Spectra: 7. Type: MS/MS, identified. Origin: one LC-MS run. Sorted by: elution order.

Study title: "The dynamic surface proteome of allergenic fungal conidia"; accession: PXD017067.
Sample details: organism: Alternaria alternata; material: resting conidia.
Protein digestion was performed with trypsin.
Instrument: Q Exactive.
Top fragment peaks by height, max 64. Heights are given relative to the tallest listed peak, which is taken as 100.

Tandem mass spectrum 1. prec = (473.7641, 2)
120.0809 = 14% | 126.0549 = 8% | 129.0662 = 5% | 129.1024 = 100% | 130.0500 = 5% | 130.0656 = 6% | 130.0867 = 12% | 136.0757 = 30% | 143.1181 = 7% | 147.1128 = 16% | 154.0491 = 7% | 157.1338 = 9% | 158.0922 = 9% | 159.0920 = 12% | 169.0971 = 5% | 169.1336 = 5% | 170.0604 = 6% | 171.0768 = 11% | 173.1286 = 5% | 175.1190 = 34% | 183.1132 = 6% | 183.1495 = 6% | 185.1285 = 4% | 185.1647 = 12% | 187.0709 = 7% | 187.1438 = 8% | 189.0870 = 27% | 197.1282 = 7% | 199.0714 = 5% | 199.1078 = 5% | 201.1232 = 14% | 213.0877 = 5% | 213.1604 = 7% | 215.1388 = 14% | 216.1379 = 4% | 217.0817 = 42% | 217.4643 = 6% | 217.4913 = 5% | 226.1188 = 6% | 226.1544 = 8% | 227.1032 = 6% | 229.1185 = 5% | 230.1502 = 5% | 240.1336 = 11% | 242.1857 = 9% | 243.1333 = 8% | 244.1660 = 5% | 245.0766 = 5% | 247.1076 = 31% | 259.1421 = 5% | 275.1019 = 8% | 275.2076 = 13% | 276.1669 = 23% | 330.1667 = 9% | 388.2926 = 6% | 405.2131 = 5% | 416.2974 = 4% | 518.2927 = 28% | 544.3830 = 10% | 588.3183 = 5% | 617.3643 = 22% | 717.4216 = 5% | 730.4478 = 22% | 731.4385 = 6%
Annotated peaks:
175.1190 → y1
276.1669 → y2
405.2131 → y3
518.2927 → y4
617.3643 → y5
730.4478 → y6
217.0817 → b2
330.1667 → b3
158.0922 → y1-17
259.1421 → y2-17
199.0714 → b2-18
189.0870 → a2
Proposed peptide: SELVIETR, probability 99%
Chemical formula: C40H71N11O15; Precursor error: +0.6 ppm

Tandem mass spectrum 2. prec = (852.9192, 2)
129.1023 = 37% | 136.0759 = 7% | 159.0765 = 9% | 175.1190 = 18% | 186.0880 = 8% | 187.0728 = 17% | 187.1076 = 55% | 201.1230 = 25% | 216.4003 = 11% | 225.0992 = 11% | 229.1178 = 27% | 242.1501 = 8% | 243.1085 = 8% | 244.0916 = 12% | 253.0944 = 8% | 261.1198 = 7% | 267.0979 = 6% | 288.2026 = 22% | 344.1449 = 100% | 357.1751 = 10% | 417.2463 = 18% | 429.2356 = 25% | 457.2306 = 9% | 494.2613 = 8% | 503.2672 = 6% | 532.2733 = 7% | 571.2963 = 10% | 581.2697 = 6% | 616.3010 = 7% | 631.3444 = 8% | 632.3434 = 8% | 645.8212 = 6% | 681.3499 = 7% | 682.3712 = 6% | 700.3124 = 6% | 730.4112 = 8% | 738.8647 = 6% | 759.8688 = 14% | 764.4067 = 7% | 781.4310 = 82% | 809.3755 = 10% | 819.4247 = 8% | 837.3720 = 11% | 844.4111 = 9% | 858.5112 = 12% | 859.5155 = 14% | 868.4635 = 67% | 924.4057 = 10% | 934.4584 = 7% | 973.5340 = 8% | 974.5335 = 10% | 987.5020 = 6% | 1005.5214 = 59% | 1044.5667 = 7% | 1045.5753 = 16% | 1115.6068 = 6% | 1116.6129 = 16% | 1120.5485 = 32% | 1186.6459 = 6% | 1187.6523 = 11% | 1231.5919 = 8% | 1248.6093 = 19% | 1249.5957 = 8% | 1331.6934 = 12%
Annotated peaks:
175.1190 → y1
288.2026 → y2
417.2463 → y3
532.2733 → y4
631.3444 → y5
730.4112 → y6
858.5112 → y7
973.5340 → y8
1044.5667 → y9
1115.6068 → y10
1186.6459 → y11
187.0728 → b2
244.0916 → b3
159.0765 → a2
632.3434 → y5 isotope
859.5155 → y7 isotope
974.5335 → y8 isotope
1045.5753 → y9 isotope
1116.6129 → y10 isotope
1187.6523 → y11 isotope
Proposed peptide: GEGQ[+0.9840]GSAAADKVVDEIR with an M+2 precursor, probability 90%
Chemical formula: C69H115N21O29

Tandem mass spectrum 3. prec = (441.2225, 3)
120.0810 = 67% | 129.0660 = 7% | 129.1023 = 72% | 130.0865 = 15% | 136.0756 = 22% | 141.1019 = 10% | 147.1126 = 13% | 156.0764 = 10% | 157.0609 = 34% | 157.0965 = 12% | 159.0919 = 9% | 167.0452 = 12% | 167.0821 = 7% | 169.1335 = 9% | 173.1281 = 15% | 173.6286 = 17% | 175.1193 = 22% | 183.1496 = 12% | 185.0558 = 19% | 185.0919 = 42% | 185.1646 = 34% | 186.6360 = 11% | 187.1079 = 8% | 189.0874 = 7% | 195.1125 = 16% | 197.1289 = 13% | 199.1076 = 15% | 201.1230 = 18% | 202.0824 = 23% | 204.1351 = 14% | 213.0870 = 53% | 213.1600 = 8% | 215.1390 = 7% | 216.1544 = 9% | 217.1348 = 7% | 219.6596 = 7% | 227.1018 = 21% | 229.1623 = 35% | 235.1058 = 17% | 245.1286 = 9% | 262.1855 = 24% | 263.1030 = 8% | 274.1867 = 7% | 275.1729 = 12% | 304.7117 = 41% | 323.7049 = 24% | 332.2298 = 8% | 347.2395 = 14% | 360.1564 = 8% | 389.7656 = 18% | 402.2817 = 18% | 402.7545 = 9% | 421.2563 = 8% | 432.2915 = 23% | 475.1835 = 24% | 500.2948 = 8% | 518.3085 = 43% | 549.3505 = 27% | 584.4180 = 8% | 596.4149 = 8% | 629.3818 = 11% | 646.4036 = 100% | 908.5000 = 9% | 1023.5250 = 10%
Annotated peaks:
147.1126 → y1
402.2817 → y3
549.3505 → y4
646.4036 → y5
323.7049 → y5^2+
908.5000 → y7
1023.5250 → y8
202.0824 → b2
129.1023 → y1-18
130.0865 → y1-17
629.3818 → y5-17
185.0558 → b2-17
360.1564 → internal PDF
475.1835 → internal PDFD
500.2948 → internal PFVR
120.0810 → F immonium
Proposed peptide: SNPDFDPFVRK, probability 99%
Chemical formula: C60H88N16O18; Precursor error: -0.4 ppm

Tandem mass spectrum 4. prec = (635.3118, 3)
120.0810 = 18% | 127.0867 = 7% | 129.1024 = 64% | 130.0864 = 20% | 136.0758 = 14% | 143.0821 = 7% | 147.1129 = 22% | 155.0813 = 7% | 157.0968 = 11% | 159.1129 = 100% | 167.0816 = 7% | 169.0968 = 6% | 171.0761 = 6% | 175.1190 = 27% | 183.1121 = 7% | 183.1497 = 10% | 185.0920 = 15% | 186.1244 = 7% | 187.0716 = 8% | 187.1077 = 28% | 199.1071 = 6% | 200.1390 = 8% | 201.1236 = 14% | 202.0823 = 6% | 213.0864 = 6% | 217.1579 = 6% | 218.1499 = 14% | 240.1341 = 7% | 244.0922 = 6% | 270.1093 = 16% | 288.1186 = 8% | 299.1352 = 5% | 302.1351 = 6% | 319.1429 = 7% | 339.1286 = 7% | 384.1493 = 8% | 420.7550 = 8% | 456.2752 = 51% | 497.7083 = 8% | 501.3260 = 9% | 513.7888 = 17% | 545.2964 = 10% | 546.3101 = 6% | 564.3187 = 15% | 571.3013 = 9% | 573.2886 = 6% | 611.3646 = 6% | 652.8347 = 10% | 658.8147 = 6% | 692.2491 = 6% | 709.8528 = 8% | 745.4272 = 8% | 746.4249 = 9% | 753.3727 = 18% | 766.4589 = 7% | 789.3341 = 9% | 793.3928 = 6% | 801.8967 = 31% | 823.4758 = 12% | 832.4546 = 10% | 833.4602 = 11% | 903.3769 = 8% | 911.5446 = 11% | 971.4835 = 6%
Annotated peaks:
175.1190 → y1
501.3260 → y4
420.7550 → y7^2+
911.5446 → y8
456.2752 → y8^2+
513.7888 → y9^2+
571.3013 → y10^2+
652.8347 → y11^2+
709.8528 → y12^2+
753.3727 → y13^2+
801.8967 → y14^2+
187.1077 → b2
302.1351 → b3
823.4758 → y7-17
169.0968 → b2-18
159.1129 → a2
157.0968 → internal PS-28
167.0816 → internal PS-18
185.0920 → internal PS
187.0716 → internal DA
202.0823 → internal SN
213.0864 → internal DP
299.1352 → internal PSN
692.2491 → internal PSNYDD
136.0758 → Y immonium
Proposed peptide: SVDPSNYDDAPLEGIRR, probability 99%
Chemical formula: C80H126N24O30; Precursor error: +3.4 ppm

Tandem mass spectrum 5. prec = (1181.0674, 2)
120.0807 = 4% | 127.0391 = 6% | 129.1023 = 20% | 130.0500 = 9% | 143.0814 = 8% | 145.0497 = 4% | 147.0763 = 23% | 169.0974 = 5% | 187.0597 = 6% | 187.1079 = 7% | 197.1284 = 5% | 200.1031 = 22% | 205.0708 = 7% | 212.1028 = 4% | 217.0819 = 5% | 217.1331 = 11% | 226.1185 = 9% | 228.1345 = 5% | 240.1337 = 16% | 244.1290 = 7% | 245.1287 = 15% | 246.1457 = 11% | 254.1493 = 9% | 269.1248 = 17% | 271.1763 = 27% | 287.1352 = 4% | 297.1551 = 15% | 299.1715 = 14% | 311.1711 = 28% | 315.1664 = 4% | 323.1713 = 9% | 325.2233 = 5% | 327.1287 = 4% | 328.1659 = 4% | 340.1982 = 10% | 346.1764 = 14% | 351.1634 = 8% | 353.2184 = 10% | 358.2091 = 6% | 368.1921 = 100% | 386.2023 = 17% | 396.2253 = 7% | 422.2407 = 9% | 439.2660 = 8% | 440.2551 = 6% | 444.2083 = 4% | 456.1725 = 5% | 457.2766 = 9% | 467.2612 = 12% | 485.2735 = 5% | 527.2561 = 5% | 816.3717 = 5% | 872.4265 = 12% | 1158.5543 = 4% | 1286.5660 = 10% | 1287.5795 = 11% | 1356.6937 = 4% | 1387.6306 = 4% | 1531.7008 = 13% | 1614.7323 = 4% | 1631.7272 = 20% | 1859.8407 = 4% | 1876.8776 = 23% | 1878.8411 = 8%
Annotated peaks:
147.0763 → y1
246.1457 → y2
1531.7008 → y14
1876.8776 → y17
143.0814 → b2
200.1031 → b3
299.1715 → b4
386.2023 → b5
485.2735 → b6
1356.6937 → b14
130.0500 → y1-17
228.1345 → y2-18
444.2083 → y4-18
1614.7323 → y15-18
1859.8407 → y17-17
368.1921 → b5-18
467.2612 → b6-18
271.1763 → a4
358.2091 → a5
457.2766 → a6
226.1185 → internal GVS-18
244.1290 → internal GVS
269.1248 → internal ASQ-18
287.1352 → internal ASQ
315.1664 → internal AGVS
328.1659 → internal PFT-18
346.1764 → internal PFT
527.2561 → internal PGRTD
120.0807 → F immonium
Proposed peptide: AAGVSVPFTPGRTDASQEQTDVQ, probability 90%
Chemical formula: C99H157N29O38; Precursor error: -1.8 ppm

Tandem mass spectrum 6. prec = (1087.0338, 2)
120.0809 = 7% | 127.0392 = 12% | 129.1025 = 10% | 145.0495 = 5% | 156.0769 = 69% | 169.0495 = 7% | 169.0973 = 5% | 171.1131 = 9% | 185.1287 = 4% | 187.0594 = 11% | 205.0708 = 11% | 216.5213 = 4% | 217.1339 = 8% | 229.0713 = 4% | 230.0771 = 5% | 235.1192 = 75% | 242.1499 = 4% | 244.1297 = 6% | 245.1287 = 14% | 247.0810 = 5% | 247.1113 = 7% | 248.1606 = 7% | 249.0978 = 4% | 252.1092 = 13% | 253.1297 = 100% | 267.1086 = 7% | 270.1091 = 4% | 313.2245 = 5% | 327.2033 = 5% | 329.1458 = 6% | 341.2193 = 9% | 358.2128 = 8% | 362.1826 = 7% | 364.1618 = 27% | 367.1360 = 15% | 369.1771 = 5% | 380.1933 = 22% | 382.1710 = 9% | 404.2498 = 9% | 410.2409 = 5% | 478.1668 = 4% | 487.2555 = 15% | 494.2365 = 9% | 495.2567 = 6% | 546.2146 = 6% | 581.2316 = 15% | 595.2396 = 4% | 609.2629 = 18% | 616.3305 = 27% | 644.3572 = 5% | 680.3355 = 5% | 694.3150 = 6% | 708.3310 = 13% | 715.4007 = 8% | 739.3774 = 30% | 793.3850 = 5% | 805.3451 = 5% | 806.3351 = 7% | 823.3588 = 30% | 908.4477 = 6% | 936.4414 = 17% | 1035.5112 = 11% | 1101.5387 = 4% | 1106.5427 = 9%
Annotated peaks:
248.1606 → y2
404.2498 → y4
616.3305 → y6
715.4007 → y7
1101.5387 → y11
171.1131 → b2
341.2193 → b4
129.1025 → y1-18
936.4414 → y19-18^2+
313.2245 → a4
120.0809 → F immonium
Proposed peptide: VAIGVSPGFEDGVDDVPDGVTK, probability 85%
Chemical formula: C95H149N23O35; Precursor error: -2.6 ppm

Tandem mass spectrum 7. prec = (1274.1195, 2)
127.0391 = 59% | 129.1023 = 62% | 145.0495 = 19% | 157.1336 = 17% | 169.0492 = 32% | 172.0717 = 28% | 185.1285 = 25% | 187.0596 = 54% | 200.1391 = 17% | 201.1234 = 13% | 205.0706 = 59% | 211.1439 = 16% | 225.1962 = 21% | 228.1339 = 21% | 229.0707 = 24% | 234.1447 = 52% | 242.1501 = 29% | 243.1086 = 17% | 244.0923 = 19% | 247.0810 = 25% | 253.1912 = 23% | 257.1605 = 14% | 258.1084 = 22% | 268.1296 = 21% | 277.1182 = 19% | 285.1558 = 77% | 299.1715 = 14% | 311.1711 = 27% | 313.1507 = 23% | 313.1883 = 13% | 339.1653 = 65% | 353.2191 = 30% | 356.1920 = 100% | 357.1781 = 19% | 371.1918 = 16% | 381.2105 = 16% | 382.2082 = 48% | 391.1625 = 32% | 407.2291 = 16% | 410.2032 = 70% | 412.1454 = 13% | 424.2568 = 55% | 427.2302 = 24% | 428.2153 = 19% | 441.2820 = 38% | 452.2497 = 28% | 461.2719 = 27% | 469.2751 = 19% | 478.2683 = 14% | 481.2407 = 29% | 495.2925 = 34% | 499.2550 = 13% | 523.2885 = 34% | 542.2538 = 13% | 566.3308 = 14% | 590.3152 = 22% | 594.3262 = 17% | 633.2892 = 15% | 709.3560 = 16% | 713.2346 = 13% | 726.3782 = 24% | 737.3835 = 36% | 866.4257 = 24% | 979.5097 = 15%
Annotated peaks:
234.1447 → y2
461.2719 → y4
590.3152 → y5
737.3835 → y6
866.4257 → y7
979.5097 → y8
185.1285 → b2
299.1715 → b3
356.1920 → b4
469.2751 → b5
726.3782 → b8
339.1653 → b4-17
452.2497 → b5-17
523.2885 → b6-17
594.3262 → b7-17
709.3560 → b8-17
157.1336 → a2
441.2820 → a5
242.1501 → internal GLA
258.1084 → internal AAD
285.1558 → internal LNG
313.1883 → internal IQA
357.1781 → internal DIQ
371.1918 → internal LAAD
391.1625 → internal FEN
427.2302 → internal IQAN
428.2153 → internal ADIQ
Proposed peptide: ALNGLAADIQANDADDIEFENIKS, probability 90%
Chemical formula: C108H171N29O42; Precursor error: +4.2 ppm